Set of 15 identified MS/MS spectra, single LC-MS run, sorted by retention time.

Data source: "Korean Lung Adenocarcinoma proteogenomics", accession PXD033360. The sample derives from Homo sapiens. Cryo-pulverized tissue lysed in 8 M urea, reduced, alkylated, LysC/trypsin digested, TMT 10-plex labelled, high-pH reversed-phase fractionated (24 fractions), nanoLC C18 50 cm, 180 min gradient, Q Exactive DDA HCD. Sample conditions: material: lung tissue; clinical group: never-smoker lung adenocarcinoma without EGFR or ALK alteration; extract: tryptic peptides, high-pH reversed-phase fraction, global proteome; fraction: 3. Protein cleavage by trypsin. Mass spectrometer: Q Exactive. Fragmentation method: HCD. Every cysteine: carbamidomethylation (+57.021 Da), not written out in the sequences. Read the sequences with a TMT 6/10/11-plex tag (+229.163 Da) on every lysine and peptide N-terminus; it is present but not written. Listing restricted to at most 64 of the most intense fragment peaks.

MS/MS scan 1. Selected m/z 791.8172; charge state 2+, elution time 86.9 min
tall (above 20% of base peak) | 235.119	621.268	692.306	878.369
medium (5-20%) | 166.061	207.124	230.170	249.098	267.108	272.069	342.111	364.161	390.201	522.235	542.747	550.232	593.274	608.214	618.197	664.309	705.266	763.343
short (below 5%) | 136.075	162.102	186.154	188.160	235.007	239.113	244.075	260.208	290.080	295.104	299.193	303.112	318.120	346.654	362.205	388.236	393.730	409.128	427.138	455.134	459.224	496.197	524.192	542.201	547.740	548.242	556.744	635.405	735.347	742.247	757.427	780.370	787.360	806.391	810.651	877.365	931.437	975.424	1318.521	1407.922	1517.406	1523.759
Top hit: CCAAADPHECY [confident, 99%]
Formula: C61[13C]4H96N17[15N]O22S3
Mass error: -0.9 ppm
Matched intensity: 84%
Termini: one end was not made by the enzyme
Residues whose order the peaks leave open: C10-Y11
Fragment ions: y2 342.111; y4 608.214; y5 705.266; b1 390.201; b2 550.232; b3 621.268; b4 692.306; b5 763.343; b6 878.369; b7 975.424; b8++ 556.744; b8-H2O++ 547.740; a1 362.205; a2 522.235; a3 593.274; a4 664.309; a5 735.347; internal-PH-CO 207.124; internal-PH 235.119; internal-HE-CO 239.113; internal-HE-H2O 249.098; internal-HE 267.108; internal-EC-H2O 272.069; internal-EC 290.080; internal-CAA 303.112; internal-PHE 364.161; internal-HEC-H2O 409.128; internal-HEC 427.138; internal-PHEC 524.192; Y immonium 136.075; cleaved tag 230.170; b8-H2O++ M+1 548.242

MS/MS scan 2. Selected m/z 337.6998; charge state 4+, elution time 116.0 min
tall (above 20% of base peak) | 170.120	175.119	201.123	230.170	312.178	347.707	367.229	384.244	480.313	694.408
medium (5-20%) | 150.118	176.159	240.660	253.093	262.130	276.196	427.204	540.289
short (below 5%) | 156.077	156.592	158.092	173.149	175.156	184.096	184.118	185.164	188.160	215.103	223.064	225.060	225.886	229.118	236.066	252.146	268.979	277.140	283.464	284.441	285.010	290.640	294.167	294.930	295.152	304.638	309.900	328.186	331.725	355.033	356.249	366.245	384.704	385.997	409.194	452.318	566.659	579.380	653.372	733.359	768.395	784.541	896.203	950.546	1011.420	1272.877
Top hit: HLVDLLDHR with an M+1 precursor [confident, 99%]
Formula: C57[13C]4H100N17[15N]O16
Matched intensity: 73%
Residues whose order the peaks leave open: none
Fragment ions: y1 175.119; y2 312.178; y2++ 156.592; y3 427.204; y4 540.289; y5 653.372; y6 768.395; y6++ 384.704; b1 367.229; b1++ 184.118; b2 480.313; b2++ 240.660; b3 579.380; b4 694.408; b4++ 347.707; y1-NH3 158.092; y2-H2O 294.167; y2-NH3 295.152; y3-H2O 409.194; a2 452.318; internal-DL-CO 201.123; internal-VD 215.103; internal-DL 229.118; internal-DH 253.093; internal-LVD 328.186; cleaved tag 230.170

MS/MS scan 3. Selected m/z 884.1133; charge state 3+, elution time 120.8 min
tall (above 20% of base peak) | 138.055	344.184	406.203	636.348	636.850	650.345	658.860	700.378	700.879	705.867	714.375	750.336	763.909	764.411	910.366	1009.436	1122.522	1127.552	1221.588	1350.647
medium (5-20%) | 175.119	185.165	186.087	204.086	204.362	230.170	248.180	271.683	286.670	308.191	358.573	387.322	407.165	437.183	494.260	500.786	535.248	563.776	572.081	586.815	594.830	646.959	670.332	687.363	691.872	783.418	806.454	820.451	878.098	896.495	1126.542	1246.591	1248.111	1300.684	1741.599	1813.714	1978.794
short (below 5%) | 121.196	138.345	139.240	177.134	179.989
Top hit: GERDILSNGQQVLVCSQEGSSR with an M+2 precursor [confident, 99%]
Formula: C104[13C]4H183N34[15N]O40S
Matched intensity: 58%
Residues whose order the peaks leave open: G1-R3, I5-S7, N8-Q10, S16-Q17, G19-S21
Fragment ions: y1 175.119; y4 406.203; y5 535.248; y7 750.336; y8 910.366; y9 1009.436; y10 1122.522; y11 1221.588; b3++ 286.670; b4 687.363; b4++ 344.184; b7++ 500.786; b10++ 650.345; b11++ 714.375; b12++ 763.909; b13++ 820.451; b4-NH3 670.332; b5-NH3 783.418; b6-NH3 896.495; b11-NH3++ 705.867; internal-GQ 186.087; cleaved tag 230.170; b12++ M+1 764.411

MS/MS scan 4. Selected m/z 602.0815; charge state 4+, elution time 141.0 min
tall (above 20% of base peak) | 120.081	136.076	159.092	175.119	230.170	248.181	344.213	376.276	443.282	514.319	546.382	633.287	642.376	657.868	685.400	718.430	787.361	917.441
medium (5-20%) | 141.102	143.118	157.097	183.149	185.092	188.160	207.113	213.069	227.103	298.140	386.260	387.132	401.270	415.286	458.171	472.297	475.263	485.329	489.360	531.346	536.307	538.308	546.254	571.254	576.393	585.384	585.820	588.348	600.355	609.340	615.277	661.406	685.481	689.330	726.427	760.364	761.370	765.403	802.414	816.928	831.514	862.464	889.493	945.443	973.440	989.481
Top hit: NVAQYGLDPATRYPNLNLR with an M+1 precursor [confident, 99%]
Formula: C104[13C]4H171N30[15N]O31
Matched intensity: 31%
Residues whose order the peaks leave open: Y5-G6, L7-D8, A10-R12, P14-L18
Fragment ions: y1 175.119; y6 726.427; y7 889.493; y10++ 609.340; y11++ 657.868; b1 344.213; b2 443.282; b3 514.319; b4 642.376; b6 862.464; a2 415.286; Y immonium 136.076; cleaved tag 230.170

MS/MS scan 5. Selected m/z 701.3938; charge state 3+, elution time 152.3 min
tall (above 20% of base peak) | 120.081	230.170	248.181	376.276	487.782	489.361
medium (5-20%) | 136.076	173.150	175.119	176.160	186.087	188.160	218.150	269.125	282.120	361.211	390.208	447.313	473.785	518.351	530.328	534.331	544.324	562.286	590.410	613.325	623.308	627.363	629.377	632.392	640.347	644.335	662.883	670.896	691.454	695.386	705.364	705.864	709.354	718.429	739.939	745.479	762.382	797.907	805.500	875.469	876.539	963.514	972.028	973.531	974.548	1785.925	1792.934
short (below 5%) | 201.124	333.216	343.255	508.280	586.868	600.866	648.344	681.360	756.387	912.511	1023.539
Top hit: MFDRIFGQANTTLK with an M+2 precursor [confident, 98%]
Formula: C89[13C]8H156N22[15N]2O25S
Matched intensity: 45%
Residues whose order the peaks leave open: I5-Q8
Fragment ions: y1 376.276; y2 489.361; y3 590.410; y4 691.454; y5 805.500; y6 876.539; b1 361.211; b2 508.280; b3 623.308; b4++ 390.208; b9++ 648.344; b10++ 705.364; b4-NH3 762.382; b5-NH3 875.469; b12-NH3++ 797.907; a1 333.216; F immonium 120.081; cleaved tag 230.170; b10++ M+1 705.864

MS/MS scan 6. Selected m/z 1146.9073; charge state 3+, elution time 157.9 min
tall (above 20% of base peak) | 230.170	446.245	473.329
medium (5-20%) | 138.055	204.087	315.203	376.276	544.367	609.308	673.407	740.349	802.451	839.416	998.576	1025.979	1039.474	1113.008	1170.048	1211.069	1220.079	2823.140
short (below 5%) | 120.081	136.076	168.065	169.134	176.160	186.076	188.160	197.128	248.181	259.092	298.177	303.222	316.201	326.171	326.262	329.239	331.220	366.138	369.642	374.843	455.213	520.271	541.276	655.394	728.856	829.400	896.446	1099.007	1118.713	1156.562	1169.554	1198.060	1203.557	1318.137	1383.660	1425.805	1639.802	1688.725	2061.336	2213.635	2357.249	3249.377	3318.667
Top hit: TDYMVGSYGPRAEEYEFLTPVEEAPK with an M+2 precursor [confident, 99%]
Formula: C150[13C]8H236N32[15N]2O49S
Matched intensity: 73%
Residues whose order the peaks leave open: S7-G9, P10-R11, A12-E16, P20-V21
Fragment ions: y1 376.276; y2 473.329; y3 544.367; y4 673.407; y5 802.451; y7 998.576; b1 331.220; b2 446.245; b3 609.308; b4 740.349; b5 839.416; b6 896.446; b9 1203.557; b11++ 728.856; b16++ 1039.474; b17++ 1113.008; b18++ 1169.554; b19++ 1220.079; b21++ 1318.137; y4-H2O 655.394; b19-H2O++ 1211.069; a1 303.222; internal-PV-CO 169.134; internal-PV 197.128; internal-EE 259.092; internal-TPV 298.177; internal-PVE 326.171; internal-PVEE 455.213; F immonium 120.081; Y immonium 136.076; cleaved tag 230.170; b18++ M+1 1170.048

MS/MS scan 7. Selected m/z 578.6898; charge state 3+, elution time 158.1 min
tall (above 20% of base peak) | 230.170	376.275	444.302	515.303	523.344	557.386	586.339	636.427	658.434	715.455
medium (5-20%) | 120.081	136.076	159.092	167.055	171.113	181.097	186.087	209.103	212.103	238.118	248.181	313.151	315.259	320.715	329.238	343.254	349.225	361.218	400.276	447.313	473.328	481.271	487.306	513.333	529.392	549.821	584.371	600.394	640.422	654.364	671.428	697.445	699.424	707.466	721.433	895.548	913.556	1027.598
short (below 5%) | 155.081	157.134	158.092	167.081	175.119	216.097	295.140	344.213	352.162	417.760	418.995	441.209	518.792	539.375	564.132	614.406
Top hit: ITLTGPTNAIFK [confident, 99%]
Formula: C75[13C]8H138N16[15N]2O21
Mass error: -1.0 ppm
Matched intensity: 61%
Termini: one end was not made by the enzyme
Residues whose order the peaks leave open: P6-T7
Fragment ions: y1 376.275; y2 523.344; y3 636.427; y4 707.466; b1 343.254; b2 444.302; b3 557.386; b4 658.434; b5 715.455; b7 913.556; b8 1027.598; b3-H2O 539.375; b4-H2O 640.422; b5-H2O 697.445; b7-H2O 895.548; a1 315.259; a3 529.392; internal-GP 155.081; internal-NA-CO 158.092; internal-NA 186.087; internal-TN 216.097; internal-PTN-H2O 295.140; internal-PTN 313.151; F immonium 120.081; cleaved tag 230.170

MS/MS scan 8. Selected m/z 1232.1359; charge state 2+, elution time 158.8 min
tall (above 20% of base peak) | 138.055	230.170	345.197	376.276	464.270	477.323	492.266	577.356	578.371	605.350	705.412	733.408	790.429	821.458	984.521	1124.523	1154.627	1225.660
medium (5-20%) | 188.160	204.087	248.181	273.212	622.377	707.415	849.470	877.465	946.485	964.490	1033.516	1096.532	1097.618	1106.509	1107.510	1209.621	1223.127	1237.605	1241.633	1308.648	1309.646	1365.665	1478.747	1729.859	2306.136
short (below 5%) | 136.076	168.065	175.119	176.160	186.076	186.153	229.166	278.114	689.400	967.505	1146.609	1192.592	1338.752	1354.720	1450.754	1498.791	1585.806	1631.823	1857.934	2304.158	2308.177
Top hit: DFLQGSSCIAGIYNETTK with an M+1 precursor [confident, 99%]
Formula: C102[13C]8H174N24[15N]2O35S
Matched intensity: 86%
Residues whose order the peaks leave open: none
Fragment ions: y1 376.276; y2 477.323; y3 578.371; y4 707.415; y5 821.458; y6 984.521; y8 1154.627; y9 1225.660; y10 1338.752; y11 1498.791; y12 1585.806; y14 1729.859; y15 1857.934; b1 345.197; b2 492.266; b3 605.350; b4 733.408; b5 790.429; b6 877.465; b7 964.490; b8 1124.523; b9 1237.605; b10 1308.648; b11 1365.665; b12 1478.747; y4-H2O 689.400; b7-H2O 946.485; b8-H2O 1106.509; b8-NH3 1107.510; a2 464.270; a3 577.356; a4 705.412; a6 849.470; a8 1096.532; a9 1209.621; a12 1450.754; precursor-NH3++ 1223.127; internal-YN 278.114; Y immonium 136.076; cleaved tag 230.170; b10 M+1 1309.646

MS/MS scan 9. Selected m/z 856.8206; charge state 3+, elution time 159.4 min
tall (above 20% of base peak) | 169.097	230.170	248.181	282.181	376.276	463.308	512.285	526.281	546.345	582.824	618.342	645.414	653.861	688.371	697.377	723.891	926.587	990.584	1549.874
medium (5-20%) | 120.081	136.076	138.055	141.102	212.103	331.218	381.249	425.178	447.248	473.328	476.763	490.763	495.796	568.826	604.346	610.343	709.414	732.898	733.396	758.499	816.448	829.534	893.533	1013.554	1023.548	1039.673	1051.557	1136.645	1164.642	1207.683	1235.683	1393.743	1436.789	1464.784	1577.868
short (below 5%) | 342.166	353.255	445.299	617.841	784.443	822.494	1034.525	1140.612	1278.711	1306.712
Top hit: RYAICSALAASALPALVM[+15.9949]SK with an M+1 precursor [confident, 99%]
Formula: C108[13C]8H197N27[15N]2O31S2
Matched intensity: 87%
Residues whose order the peaks leave open: R1-C5
Fragment ions: y1 376.276; y2 463.308; y3 610.343; y4 709.414; y5 822.494; y6 893.533; y7 990.584; y7++ 495.796; b5++ 447.248; b6++ 490.763; b7 1051.557; b7++ 526.281; b8 1164.642; b8++ 582.824; b9 1235.683; b9++ 618.342; b10 1306.712; b10++ 653.861; b11 1393.743; b11++ 697.377; b12 1464.784; b12++ 732.898; b13 1577.868; y2-H2O 445.299; y3-CH4SO 546.345; y4-CH4SO 645.414; y5-CH4SO 758.499; y6-CH4SO 829.534; y7-CH4SO 926.587; y8-CH4SO 1039.673; b7-NH3 1034.525; b11-H2O++ 688.371; b12-H2O++ 723.891; a8 1136.645; a9 1207.683; a10 1278.711; a12 1436.789; a13 1549.874; internal-PA-CO 141.102; internal-PA 169.097; internal-ALP 282.181; internal-PALV 381.249; Y immonium 136.076; cleaved tag 230.170; b12++ M+1 733.396

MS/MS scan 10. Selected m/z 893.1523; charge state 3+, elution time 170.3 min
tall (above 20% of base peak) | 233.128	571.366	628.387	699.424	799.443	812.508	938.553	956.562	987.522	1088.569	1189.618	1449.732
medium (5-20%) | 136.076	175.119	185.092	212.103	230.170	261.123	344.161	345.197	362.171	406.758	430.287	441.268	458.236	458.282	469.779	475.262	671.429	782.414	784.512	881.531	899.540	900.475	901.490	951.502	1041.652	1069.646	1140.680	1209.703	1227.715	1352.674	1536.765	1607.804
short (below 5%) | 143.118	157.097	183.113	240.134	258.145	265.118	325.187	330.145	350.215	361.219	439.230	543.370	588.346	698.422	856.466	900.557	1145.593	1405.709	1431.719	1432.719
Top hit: DLLGAISGIASPYTTSTPNINSVR with an M+1 precursor [confident, 99%]
Formula: C114[13C]4H195N30[15N]O39
Matched intensity: 90%
Residues whose order the peaks leave open: S16-T17, P18-N19, S22-V23
Fragment ions: y1 175.119; y3 361.219; y4 475.262; y5 588.346; y7 799.443; y9 987.522; y10 1088.569; y11 1189.618; y12 1352.674; y13 1449.732; y14 1536.765; y15 1607.804; b1 345.197; b2 458.282; b3 571.366; b4 628.387; b5 699.424; b6 812.508; b7 899.540; b8 956.562; b9 1069.646; b10 1140.680; b11 1227.715; y4-NH3 458.236; y7-NH3 782.414; y13-H2O 1431.719; y13-NH3 1432.719; b7-H2O 881.531; b8-H2O 938.553; b11-H2O 1209.703; a2 430.287; a3 543.370; a5 671.429; a6 784.512; a9 1041.652; internal-SP-CO 157.097; internal-SP 185.092; internal-PN 212.103; internal-PY-CO 233.128; internal-ISG-H2O 240.134; internal-ISG 258.145; internal-PY 261.123; internal-YT 265.118; internal-PNI 325.187; internal-PYT-H2O 344.161; internal-PYT 362.171; internal-PNIN 439.230; Y immonium 136.076; cleaved tag 230.170

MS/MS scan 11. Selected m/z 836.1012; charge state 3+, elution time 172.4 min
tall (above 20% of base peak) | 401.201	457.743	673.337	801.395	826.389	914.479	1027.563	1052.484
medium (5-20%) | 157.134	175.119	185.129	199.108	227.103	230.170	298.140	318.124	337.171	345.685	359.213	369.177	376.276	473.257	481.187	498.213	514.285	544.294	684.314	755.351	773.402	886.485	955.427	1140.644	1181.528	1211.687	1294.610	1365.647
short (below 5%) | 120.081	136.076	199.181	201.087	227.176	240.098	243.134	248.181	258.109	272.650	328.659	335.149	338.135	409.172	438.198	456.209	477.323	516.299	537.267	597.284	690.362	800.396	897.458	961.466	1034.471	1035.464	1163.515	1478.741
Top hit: ENAEQLLIALEPEAASVYCR with an M+1 precursor [confident, 99%]
Formula: C106[13C]4H178N27[15N]O36S
Matched intensity: 80%
Residues whose order the peaks leave open: none
Fragment ions: y1 175.119; y2 335.149; y3 498.213; y4 597.284; y5 684.314; y6 755.351; y7 826.389; y8 955.427; y9 1052.484; y10 1181.528; y11 1294.610; y12 1365.647; y13 1478.741; b1 359.213; b2 473.257; b3 544.294; b4 673.337; b5 801.395; b6 914.479; b7 1027.563; b8 1140.644; b9 1211.687; y2-NH3 318.124; y3-NH3 481.187; y6-H2O++ 369.177; y9-H2O 1034.471; y9-NH3 1035.464; y10-H2O 1163.515; b6-NH3 897.458; a3 516.299; a5 773.402; a6 886.485; internal-IA-CO 157.134; internal-IA 185.129; internal-EP-CO 199.108; internal-LL-CO 199.181; internal-AE 201.087; internal-EP 227.103; internal-LL 227.176; internal-EQ-H2O 240.098; internal-LE 243.134; internal-EQ 258.109; internal-PEA 298.140; internal-PEAAS 456.209; Y immonium 136.076; cleaved tag 230.170

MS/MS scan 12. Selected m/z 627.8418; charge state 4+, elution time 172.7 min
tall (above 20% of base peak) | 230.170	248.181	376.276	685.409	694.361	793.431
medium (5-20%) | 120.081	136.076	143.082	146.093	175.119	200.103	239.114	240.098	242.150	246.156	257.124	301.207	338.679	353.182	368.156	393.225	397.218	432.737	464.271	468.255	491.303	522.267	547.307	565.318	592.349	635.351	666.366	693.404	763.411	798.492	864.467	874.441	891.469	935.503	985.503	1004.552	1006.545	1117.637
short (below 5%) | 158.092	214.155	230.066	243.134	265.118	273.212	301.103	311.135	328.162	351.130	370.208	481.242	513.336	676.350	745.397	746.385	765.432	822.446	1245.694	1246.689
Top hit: AYTEVAAAQQQLLQQLEFAR with an M+1 precursor [confident, 99%]
Formula: C109[13C]4H180N29[15N]O34
Matched intensity: 65%
Residues whose order the peaks leave open: none
Fragment ions: y1 175.119; y2 246.156; y3 393.225; y4 522.267; y5 635.351; y6 763.411; y7 891.469; y8 1004.552; y9 1117.637; y10 1245.694; y14++ 822.446; b1 301.207; b2 464.271; b3 565.318; b4 694.361; b5 793.431; b6 864.467; b7 935.503; b8 1006.545; y1-NH3 158.092; y6-H2O 745.397; y6-NH3 746.385; y7-NH3 874.441; b3-H2O 547.307; b4-H2O 676.350; a1 273.212; a4 666.366; a5 765.432; internal-AA 143.082; internal-AQ 200.103; internal-QL-CO 214.155; internal-QL 242.150; internal-LE 243.134; internal-QQ 257.124; internal-YT 265.118; internal-AQQ 328.162; internal-QQL 370.208; F immonium 120.081; Y immonium 136.076; cleaved tag 230.170; y10 M+1 1246.689

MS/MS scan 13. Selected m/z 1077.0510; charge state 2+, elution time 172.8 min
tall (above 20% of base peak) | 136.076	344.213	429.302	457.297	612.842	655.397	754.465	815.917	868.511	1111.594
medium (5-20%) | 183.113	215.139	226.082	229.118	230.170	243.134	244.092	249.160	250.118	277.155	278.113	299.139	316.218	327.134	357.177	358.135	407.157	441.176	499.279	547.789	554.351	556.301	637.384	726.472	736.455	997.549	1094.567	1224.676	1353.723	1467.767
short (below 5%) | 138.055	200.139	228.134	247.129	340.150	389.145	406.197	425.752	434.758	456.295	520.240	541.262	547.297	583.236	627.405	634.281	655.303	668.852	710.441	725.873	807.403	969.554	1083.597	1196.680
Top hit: NIPTVNENLENYYLEV [confident, 99%]
Formula: C94[13C]4H150N21[15N]O32
Mass error: -0.8 ppm
Matched intensity: 83%
Termini: one end was not made by the enzyme
Residues whose order the peaks leave open: Y12-L14, E15-V16
Fragment ions: y2 247.129; b1 344.213; b2 457.297; b3 554.351; b4 655.397; b5 754.465; b6 868.511; b7 997.549; b8 1111.594; b9 1224.676; b10 1353.723; b11 1467.767; y2-H2O 229.118; b4-H2O 637.384; b5-H2O 736.455; b8-NH3 1094.567; a1 316.218; a2 429.302; a4 627.405; a5 726.472; a7 969.554; a8 1083.597; a9 1196.680; internal-NL-CO 200.139; internal-LE-CO 215.139; internal-NE-H2O 226.082; internal-NL 228.134; internal-LE 243.134; internal-NE 244.092; internal-YL-CO 249.160; internal-NY-CO 250.118; internal-YL 277.155; internal-NY 278.113; internal-YY-CO 299.139; internal-YY 327.134; internal-ENL 357.177; internal-NEN 358.135; internal-ENY-H2O 389.145; internal-YLE 406.197; internal-ENY 407.157; internal-NYY 441.176; internal-LENY 520.240; internal-PTVNE 541.262; internal-PTVNEN 655.303; Y immonium 136.076; cleaved tag 230.170

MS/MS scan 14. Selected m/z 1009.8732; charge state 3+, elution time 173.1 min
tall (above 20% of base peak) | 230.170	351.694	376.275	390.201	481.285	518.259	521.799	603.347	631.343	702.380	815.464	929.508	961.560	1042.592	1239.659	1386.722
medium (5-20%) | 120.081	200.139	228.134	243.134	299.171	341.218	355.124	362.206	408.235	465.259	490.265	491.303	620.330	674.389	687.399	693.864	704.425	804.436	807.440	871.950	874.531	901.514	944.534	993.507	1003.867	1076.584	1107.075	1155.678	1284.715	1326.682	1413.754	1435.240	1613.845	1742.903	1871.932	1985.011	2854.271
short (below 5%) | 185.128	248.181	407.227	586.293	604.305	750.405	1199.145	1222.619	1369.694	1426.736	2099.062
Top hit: CQIALNILEENLFYDSGIGRDK with an M+1 precursor [confident, 99%]
Formula: C128[13C]8H218N32[15N]2O41S
Matched intensity: 85%
Residues whose order the peaks leave open: G17-I18, G19-R20
Fragment ions: y1 376.275; y2 491.303; y4 704.425; y6 874.531; y7 961.560; y7++ 481.285; y8 1076.584; y9 1239.659; y9++ 620.330; y10 1386.722; y10++ 693.864; y11++ 750.405; y12 1613.845; y13 1742.903; y13++ 871.950; y14 1871.932; y15 1985.011; b1 390.201; b2 518.259; b3 631.343; b4 702.380; b5 815.464; b6 929.508; b7 1042.592; b8 1155.678; b9 1284.715; b10 1413.754; y4-NH3 687.399; y7-NH3 944.534; y9-NH3 1222.619; y10-NH3 1369.694; a1 362.206; a2 490.265; a3 603.347; a4 674.389; a6 901.514; precursor-NH3+++ 1003.867; internal-IA 185.128; internal-LN-CO 200.139; internal-LN 228.134; internal-LE 243.134; internal-ALN 299.171; internal-LNI 341.218; F immonium 120.081; cleaved tag 230.170

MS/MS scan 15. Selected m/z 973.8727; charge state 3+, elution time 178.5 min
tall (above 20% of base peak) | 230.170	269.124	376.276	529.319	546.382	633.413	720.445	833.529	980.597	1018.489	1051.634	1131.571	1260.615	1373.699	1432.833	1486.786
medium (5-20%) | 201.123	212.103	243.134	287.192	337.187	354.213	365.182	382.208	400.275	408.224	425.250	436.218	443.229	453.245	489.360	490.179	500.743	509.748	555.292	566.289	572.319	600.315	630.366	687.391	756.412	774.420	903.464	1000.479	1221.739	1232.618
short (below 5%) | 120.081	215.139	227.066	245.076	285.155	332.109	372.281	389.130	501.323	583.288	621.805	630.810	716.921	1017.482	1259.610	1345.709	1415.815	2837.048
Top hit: GIETGSEDLEILPNGLAFISSGLK with an M+1 precursor [confident, 98%]
Formula: C125[13C]8H218N28[15N]2O42
Matched intensity: 85%
Residues whose order the peaks leave open: P13-N14, G15-L16
Fragment ions: y1 376.276; y2 489.360; y3 546.382; y4 633.413; y5 720.445; y6 833.529; y7 980.597; y8 1051.634; y10 1221.739; y12 1432.833; y12++ 716.921; b1 287.192; b2 400.275; b3 529.319; b4 630.366; b5 687.391; b6 774.420; b7 903.464; b8 1018.489; b9 1131.571; b10 1260.615; b11 1373.699; b12 1486.786; y12-NH3 1415.815; b6-H2O 756.412; b8-H2O 1000.479; a2 372.281; a3 501.323; a10 1232.618; a11 1345.709; internal-IS 201.123; internal-PN 212.103; internal-IE-CO 215.139; internal-ED-H2O 227.066; internal-IE 243.134; internal-ED 245.076; internal-PNG 269.124; internal-NGL 285.155; internal-SED 332.109; internal-LPNG 382.208; internal-GSED 389.130; internal-PNGLA 453.245; internal-PNGLAF 600.315; F immonium 120.081; cleaved tag 230.170